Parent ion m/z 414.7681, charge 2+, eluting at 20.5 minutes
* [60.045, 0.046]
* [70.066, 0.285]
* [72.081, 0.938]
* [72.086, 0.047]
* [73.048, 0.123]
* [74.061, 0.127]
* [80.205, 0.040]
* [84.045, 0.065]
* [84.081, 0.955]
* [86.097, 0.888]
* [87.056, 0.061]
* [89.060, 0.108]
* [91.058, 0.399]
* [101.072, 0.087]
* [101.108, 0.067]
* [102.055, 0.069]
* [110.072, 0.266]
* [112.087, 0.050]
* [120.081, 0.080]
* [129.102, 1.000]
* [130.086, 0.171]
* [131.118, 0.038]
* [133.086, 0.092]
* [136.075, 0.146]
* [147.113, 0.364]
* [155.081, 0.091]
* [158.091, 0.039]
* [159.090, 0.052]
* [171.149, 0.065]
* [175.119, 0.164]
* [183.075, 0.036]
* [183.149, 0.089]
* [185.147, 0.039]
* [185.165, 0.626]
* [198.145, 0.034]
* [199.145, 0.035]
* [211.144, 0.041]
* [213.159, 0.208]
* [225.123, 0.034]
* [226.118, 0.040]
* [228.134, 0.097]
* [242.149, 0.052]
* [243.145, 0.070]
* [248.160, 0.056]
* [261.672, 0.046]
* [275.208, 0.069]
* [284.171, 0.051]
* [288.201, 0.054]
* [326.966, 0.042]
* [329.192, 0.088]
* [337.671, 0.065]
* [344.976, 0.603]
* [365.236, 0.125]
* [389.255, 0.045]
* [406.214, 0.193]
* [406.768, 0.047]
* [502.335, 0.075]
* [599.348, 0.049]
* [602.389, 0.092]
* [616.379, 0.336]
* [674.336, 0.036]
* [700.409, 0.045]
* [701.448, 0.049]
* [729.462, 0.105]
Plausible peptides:
1. VLNLNKK, 99%
Mods: none
Molecular formula: C37H69N11O10
Error: -1.5 ppm
Bonds covered: 6 of 6
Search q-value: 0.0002
Protein: Nuclear prelamin A recognition factor (NARF, Q9UHQ1)
Residues: 79-85
Stretches of unproven order: none
Fragment annotation: y1 at 147.113, y2 at 275.208, y3 at 389.255, y4 at 502.335, y5 at 616.379, y6 at 729.462, y6^2 at 365.236, b2 at 213.159, y1-H2O at 129.102, y1-NH3 at 130.086, y5-NH3 at 599.348, a2 at 185.165, Imm-V at 72.081, Imm-K-NH3 at 84.081, Imm-L/I at 86.097, Imm-N at 87.056, Imm-K at 101.108

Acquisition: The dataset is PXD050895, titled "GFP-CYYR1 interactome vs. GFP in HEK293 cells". This sample is of Homo sapiens origin. The study asks which proteins interact with the previously uncharacterised protein CYYR1. HEK293 cells were transfected with GFP-CYYR1 or GFP alone, and lysates were purified on GFP-Trap resin and compared by label-free quantitative proteomics, with five biological replicates per condition. Experimental condition: strain: HEK293; material: cell lysate; extract: GFP-Trap affinity pull-down. Cleavage enzyme: trypsin. Peptides were fragmented with HCD and the spectra were recorded on Q Exactive HF-X.